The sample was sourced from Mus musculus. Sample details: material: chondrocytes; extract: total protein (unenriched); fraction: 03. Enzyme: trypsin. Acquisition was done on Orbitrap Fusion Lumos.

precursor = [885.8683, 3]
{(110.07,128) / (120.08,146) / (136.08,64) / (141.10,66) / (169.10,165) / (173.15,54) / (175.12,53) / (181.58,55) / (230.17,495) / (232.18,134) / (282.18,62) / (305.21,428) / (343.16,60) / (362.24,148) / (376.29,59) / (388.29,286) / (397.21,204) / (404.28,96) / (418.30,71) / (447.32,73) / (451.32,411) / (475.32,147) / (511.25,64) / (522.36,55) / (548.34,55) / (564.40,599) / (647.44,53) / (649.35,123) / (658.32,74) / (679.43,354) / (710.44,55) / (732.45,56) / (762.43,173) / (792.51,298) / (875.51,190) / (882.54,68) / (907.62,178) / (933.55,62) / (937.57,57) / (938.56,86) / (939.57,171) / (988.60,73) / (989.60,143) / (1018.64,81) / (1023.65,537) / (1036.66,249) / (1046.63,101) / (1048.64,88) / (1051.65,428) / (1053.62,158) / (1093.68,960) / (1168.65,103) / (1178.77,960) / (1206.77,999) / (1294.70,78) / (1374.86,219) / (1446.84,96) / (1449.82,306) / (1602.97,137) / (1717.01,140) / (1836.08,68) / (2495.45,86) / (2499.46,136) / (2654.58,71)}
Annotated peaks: 120.08 (imm. F); 141.10 (internal PA-CO); 169.10 (internal PA); 282.18 (internal IPA); 305.21 (intact tag); 343.16 (internal LDN); 362.24 (b1); 397.21 (internal EGIP); 447.32 (a2); 475.32 (b2); 511.25 (internal PALDN); 548.34 (internal DK[TMTpro]); 564.40 (y2); 658.32 (internal PALDNF); 679.43 (y3); 732.45 (internal LK[TMTpro]EG); 792.51 (y4); 907.62 (b3); 939.57 (y5); 1036.66 (b4); 1053.62 (y6); 1093.68 (b5); 1168.65 (y7); 1178.77 (a6); 1206.77 (b6); 1374.86 (b8); 1449.82 (y10); 1602.97 (b10); 1717.01 (b11)
ID: [TMTpro]-GLK[TMTpro]EGIPALDNFLDK[TMTpro]L
Posterior probability: 99%
Molecular formula: C104[13C]21H206N22[15N]6O33
Explained intensity: 61%
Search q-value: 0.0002
Taxon: Mus musculus